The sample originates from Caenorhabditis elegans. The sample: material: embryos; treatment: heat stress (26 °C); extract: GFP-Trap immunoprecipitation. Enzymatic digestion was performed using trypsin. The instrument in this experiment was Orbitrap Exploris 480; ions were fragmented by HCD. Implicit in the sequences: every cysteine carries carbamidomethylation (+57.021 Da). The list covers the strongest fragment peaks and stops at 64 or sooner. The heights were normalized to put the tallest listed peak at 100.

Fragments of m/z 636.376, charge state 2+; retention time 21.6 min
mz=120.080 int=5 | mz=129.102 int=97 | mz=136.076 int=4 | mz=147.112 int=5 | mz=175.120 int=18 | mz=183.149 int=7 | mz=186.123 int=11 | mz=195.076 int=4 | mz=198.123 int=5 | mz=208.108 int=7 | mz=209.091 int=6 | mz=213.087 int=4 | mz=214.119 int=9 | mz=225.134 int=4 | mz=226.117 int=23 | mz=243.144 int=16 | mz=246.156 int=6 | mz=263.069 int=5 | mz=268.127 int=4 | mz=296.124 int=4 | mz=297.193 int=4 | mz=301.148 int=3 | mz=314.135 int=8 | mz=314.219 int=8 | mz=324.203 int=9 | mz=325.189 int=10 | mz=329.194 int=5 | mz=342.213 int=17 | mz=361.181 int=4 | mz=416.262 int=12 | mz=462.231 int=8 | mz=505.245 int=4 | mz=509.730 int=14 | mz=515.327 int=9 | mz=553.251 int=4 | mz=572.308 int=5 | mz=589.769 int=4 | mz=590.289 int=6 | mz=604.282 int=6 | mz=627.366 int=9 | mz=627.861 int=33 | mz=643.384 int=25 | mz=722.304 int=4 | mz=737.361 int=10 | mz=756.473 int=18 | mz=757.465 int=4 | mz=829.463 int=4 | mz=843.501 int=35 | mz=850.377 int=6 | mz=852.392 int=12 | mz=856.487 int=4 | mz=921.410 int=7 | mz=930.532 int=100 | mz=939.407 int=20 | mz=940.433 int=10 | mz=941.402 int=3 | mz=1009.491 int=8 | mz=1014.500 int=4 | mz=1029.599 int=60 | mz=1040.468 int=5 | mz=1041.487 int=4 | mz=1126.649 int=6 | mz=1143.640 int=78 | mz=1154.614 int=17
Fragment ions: 175.120 [y1 +R], 246.156 [y2 +A], 416.262 [y4 +AV], 515.327 [y5 +V], 643.384 [y6 +Q], 756.473 [y7 +I], 843.501 [y8 +S], 930.532 [y9 +S], 1029.599 [y10 +V], 1143.640 [y11 +N], 243.144 [b2 +KN], 342.213 [b3 +V], 856.487 [b8], 225.134 [b2-H2O], 226.117 [b2-NH3], 324.203 [b3-H2O], 325.189 [b3-NH3], 314.219 [a3], 627.366 [prec-H2O^2+], 627.861 [prec-NH3^2+], 186.123 [NV-CO internal], 214.119 [NV internal], 301.148 [NVS internal]
Call: KNVSSIQVAVAR (confident)
Chemical formula: C54H98N18O17 | Share of listed intensity explained: 60% | Bonds covered: 10 of 11 | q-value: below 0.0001 | From protein: K Homology domain-containing protein (vgln-1, Q17832) | Protein's organism: Caenorhabditis elegans | Measured neutral mass: 1270.737 Da